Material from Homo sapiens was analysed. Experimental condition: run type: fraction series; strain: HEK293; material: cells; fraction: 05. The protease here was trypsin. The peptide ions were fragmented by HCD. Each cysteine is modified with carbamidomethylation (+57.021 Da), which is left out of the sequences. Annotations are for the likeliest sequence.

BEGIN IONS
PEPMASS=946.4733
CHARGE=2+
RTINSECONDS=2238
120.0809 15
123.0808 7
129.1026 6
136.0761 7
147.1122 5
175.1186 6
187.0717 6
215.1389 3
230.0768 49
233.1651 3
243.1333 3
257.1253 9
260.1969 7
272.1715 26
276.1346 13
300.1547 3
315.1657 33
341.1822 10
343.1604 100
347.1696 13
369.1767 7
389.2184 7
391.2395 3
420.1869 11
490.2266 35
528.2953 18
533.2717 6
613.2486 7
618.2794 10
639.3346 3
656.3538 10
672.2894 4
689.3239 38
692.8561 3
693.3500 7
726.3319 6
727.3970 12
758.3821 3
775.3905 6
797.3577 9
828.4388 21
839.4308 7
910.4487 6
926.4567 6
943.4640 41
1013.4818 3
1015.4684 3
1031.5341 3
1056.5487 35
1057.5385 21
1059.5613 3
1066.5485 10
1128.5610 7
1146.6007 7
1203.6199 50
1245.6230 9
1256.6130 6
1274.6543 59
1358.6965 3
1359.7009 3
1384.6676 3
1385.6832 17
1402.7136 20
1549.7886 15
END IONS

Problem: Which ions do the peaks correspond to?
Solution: 147.1122 (y1 +K), 260.1969 (y2 +L), 391.2395 (y3 +M), 528.2953 (y4 +H), 656.3538 (y5 +Q), 727.3970 (y6 +A), 828.4388 (y7 +T), 943.4640 (y8 +D), 1056.5487 (y9 +I), 1203.6199 (y10 +F), 1274.6543 (y11 +A), 1402.7136 (y12 +Q), 1549.7886 (y13 +F), 775.3905 (y13(2+)), 230.0768 (b2 +[Carbamyl]-GE), 343.1604 (b3 +L), 490.2266 (b4 +F), 689.3239 (b6 +QA), 129.1026 (y1-H2O), 1385.6832 (y12-NH3), 692.8561 (y12-H2O(2+)), 693.3500 (y12-NH3(2+)), 315.1657 (a3), 215.1389 (int EL-CO), 243.1333 (int EL), 276.1346 (int FQ), 347.1696 (int FQA), 389.2184 (int LFQ), 120.0809 (Imm-F)

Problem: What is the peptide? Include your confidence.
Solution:
  [Carbamyl]-GELFQAFIDTAQHMLK (prob. 99%)

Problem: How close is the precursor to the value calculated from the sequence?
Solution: By calculation the m/z is 946.4722, which means an error of +1.2 ppm.